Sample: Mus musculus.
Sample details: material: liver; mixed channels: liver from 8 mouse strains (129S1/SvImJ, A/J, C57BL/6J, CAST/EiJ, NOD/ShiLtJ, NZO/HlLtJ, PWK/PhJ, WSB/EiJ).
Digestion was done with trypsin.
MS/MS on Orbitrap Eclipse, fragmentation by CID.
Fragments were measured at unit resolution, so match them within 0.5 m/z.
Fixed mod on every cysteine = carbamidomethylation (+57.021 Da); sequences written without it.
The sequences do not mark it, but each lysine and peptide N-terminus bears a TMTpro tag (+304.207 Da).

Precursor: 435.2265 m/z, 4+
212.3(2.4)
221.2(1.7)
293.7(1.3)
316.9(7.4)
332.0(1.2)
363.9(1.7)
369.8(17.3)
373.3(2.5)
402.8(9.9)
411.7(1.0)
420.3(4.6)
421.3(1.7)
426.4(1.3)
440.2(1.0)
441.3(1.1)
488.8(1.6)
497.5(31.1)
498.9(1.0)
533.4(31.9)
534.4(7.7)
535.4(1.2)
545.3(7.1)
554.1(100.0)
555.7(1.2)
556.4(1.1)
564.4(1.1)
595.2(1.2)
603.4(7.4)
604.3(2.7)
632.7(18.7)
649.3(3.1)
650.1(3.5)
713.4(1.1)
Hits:
  DIVLNGHEDEHR (confidence 99%)
Precursor mass error: +0.1 ppm; Matched intensity: 84%; Cleavages seen: 5 of 11; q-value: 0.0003; From protein: 3 beta-hydroxysteroid dehydrogenase/Delta 5-->4-isomerase type 3 (Hsd3b3, P26150); Position in protein: 136-147; Protein's organism: Mus musculus
Peak assignments: y9+++ = 369.8; y10+++ or y6-H2O++ = 402.8; b1 = 420.3; b1 iso1 = 421.3; y8++ = 497.5; b2 = 533.4; b2 iso1 = 534.4; y9++ = 554.1; y10++ = 603.4; b3 = 632.7; b9++ = 649.3